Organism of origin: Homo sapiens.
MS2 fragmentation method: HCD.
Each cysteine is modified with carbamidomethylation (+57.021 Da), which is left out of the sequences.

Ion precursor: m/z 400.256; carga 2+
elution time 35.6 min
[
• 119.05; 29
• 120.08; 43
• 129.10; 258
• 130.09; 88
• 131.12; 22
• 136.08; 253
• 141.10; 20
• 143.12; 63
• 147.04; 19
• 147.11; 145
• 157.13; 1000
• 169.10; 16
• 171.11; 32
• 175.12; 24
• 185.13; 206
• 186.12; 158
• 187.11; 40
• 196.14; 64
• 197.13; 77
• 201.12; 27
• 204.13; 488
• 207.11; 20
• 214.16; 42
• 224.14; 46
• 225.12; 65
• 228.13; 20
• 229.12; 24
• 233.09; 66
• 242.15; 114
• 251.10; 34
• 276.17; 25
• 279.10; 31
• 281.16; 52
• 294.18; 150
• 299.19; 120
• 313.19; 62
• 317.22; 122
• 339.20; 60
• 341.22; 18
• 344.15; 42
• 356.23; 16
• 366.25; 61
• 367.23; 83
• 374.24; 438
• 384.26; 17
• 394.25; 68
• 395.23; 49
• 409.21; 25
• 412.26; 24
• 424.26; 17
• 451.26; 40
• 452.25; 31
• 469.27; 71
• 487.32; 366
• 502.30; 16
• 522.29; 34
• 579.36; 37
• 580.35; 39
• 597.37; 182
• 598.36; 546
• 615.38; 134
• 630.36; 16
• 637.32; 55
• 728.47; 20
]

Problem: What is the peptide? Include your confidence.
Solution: ALQLGLGK (firm)

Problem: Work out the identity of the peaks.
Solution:
129.10: y1-H2O+
130.09: y1-NH3+
143.12: int. LG-CO
147.11: y1+
157.13: a2+
171.11: int. LG
185.13: b2+
186.12: y2-H2O+
187.11: y2-NH3+
204.13: y2+
214.16: int. LQ-CO
228.13: int. GLG
242.15: int. LQ
313.19: b3+
317.22: y3+
341.22: int. LGLG
356.23: y4-H2O+
374.24: y4+
412.26: int. LQLG
487.32: y5+
598.36: y6-NH3+
615.38: y6+
728.47: y7+

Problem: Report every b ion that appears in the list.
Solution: b2 and b3.